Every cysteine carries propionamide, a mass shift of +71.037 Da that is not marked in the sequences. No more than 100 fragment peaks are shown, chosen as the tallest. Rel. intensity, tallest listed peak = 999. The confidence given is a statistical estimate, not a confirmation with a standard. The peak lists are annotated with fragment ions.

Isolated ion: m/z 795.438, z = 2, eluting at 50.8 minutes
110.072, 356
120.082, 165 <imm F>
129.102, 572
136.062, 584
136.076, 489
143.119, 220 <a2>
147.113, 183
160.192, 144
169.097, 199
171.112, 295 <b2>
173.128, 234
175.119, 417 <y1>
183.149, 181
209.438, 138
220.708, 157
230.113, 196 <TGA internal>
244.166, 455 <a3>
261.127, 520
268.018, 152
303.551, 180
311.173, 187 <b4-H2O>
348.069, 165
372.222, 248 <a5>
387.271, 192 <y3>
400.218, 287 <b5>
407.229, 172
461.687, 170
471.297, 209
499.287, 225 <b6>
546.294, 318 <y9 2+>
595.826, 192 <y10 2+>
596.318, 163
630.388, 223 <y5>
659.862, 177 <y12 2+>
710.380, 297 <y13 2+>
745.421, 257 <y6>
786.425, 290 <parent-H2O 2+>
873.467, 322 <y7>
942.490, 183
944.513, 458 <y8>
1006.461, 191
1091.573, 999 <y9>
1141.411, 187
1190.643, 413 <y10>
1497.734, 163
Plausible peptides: {"GLTGAVFAQDKDVLR": "99%"}
Mods: none
Elemental formula: C70H116N20O22
Theoretical neutral mass: 1588.8573 Da
Observed mass: 1588.861 Da
Peptide ends: one end was not made by the enzyme
Residues whose order the peaks leave open: G1-L2, G4-A5, K11-D12, V13-L14

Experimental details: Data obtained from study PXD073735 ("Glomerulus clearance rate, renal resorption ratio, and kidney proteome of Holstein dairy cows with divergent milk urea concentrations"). The sample was taken from Bos taurus. Sample conditions: strain: German Holstein; material: kidney cortex and medulla; medium: total mixed ration, 15% crude protein. enzyme=trypsin. Note that the instrument was Q Exactive HF.